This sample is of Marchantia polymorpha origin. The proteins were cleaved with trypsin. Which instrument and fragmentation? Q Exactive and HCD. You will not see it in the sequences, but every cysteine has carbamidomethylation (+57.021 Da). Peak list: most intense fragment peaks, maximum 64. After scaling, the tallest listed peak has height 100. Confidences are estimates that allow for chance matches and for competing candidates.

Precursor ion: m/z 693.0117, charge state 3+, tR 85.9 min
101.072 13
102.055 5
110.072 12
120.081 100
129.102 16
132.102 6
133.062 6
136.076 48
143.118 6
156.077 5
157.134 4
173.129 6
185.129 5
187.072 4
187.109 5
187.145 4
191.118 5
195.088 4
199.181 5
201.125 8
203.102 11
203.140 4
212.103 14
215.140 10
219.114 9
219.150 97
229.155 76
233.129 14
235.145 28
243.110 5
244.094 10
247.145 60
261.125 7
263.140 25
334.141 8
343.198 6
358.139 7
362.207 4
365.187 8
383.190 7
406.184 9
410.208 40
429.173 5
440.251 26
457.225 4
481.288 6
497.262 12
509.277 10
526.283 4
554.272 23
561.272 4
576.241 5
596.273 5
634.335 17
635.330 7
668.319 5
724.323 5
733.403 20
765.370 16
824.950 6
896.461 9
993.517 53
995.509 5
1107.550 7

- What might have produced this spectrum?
  FVYVFADQNPYVGHPNPL - 0.99

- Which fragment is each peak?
  120.081 imm. F
219.150 a2
229.155 y2
247.145 b2
993.517 y9
136.076 imm. Y
410.208 b3
235.145 int. VY-CO
440.251 y4
263.140 int. VY
554.272 int. PYVGH
733.403 y7
634.335 y6
233.129 int. PY-CO
212.103 int. NP
101.072 imm. Q
110.072 imm. H
497.262 y9^2
244.094 int. DQ
509.277 b4
896.461 y8
406.184 int. GHPN
219.114 int. FA
334.141 int. FAD
261.125 int. PY
358.139 int. DQN
343.198 y3
132.102 y1
191.118 int. FA-CO
429.173 int. ADQN
243.110 int. QN
195.088 int. GH
362.207 int. VYV
187.072 int. AD

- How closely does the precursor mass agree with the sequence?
  Calc. m/z 693.0108, error +1.3 ppm.

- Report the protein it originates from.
  Uncharacterized protein (AXG93_885s1090, A0A176WCY1), residues 470 to 487.

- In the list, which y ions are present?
  y1, y2, y3, y4, y6, y7, y8 and y9.

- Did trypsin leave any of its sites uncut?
  Zero.